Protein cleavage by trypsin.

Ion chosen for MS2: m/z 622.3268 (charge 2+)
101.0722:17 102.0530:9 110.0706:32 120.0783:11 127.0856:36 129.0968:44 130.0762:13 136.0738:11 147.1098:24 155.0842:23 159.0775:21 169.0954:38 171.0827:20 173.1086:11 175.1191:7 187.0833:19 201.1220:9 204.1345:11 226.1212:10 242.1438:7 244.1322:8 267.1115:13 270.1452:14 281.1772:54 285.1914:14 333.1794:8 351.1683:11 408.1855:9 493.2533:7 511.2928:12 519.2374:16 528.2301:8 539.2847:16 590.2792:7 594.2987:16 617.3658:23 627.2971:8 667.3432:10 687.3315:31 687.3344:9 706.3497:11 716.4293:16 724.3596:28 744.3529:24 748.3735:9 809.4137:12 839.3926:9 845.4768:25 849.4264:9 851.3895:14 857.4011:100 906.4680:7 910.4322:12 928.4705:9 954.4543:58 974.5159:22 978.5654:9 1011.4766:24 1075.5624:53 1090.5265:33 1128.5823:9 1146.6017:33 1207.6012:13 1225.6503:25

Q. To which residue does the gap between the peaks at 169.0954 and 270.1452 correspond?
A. The residue mass of threonine (T) is 101.0477, which matches the gap of 101.0498.

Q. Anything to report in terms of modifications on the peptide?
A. None.

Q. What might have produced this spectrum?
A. PATEEVTQQLK
Estimated probability: 99%

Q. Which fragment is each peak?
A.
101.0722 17 Q immonium
102.0530 9 unknown
110.0706 32 unknown
120.0783 11 unknown
127.0856 36 unknown
129.0968 44 unknown
130.0762 13 unknown
136.0738 11 unknown
147.1098 24 unknown
155.0842 23 unknown
159.0775 21 unknown
169.0954 38 b2
171.0827 20 unknown
173.1086 11 unknown
175.1191 7 unknown
187.0833 19 unknown
201.1220 9 unknown
204.1345 11 unknown
226.1212 10 unknown
242.1438 7 unknown
244.1322 8 unknown
267.1115 13 unknown
270.1452 14 b3
281.1772 54 unknown
285.1914 14 unknown
333.1794 8 unknown
351.1683 11 unknown
408.1855 9 unknown
493.2533 7 unknown
511.2928 12 unknown
519.2374 16 unknown
528.2301 8 b5
539.2847 16 unknown
590.2792 7 unknown
594.2987 16 unknown
617.3658 23 y5
627.2971 8 b6
667.3432 10 unknown
687.3315 31 unknown
687.3344 9 unknown
706.3497 11 unknown
716.4293 16 y6
724.3596 28 unknown
744.3529 24 unknown
748.3735 9 unknown
809.4137 12 unknown
839.3926 9 unknown
845.4768 25 y7
849.4264 9 unknown
851.3895 14 unknown
857.4011 100 unknown
906.4680 7 unknown
910.4322 12 unknown
928.4705 9 unknown
954.4543 58 unknown
974.5159 22 y8
978.5654 9 unknown
1011.4766 24 unknown
1075.5624 53 y9
1090.5265 33 unknown
1128.5823 9 y10-H2O
1146.6017 33 y10
1207.6012 13 unknown
1225.6503 25 unknown

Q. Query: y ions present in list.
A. y5, y6, y7, y8, y9 and y10.